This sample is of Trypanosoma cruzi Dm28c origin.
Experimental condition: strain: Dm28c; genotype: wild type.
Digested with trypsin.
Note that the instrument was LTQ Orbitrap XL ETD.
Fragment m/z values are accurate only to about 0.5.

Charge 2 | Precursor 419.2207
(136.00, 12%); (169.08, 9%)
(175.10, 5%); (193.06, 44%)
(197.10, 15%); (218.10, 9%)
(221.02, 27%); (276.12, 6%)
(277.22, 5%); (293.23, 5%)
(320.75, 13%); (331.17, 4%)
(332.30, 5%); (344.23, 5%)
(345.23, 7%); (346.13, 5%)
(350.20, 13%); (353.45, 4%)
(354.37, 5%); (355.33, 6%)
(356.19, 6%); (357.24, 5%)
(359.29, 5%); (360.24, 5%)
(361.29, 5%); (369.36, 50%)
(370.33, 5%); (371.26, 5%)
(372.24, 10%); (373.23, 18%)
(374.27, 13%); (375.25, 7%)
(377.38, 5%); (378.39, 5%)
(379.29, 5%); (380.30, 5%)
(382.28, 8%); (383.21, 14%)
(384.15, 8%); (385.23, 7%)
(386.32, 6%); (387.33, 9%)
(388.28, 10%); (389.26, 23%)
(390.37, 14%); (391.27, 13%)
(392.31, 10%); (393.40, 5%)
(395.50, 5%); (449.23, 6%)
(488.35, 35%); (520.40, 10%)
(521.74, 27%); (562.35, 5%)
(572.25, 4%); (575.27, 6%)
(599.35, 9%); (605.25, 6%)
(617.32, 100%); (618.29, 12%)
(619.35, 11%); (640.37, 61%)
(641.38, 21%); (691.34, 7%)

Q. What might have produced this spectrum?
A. GYEVIEK
Confidence: 99%

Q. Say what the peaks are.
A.
m/z 136.00: imm(Y)
m/z 193.06: a2
m/z 221.02: b2
m/z 276.12: y2
m/z 350.20: b3
m/z 372.24: y3-NH3
m/z 389.26: y3
m/z 449.23: b4
m/z 488.35: y4
m/z 562.35: b5
m/z 599.35: y5-H2O
m/z 617.32: y5
m/z 618.29: y5 13C
m/z 691.34: b6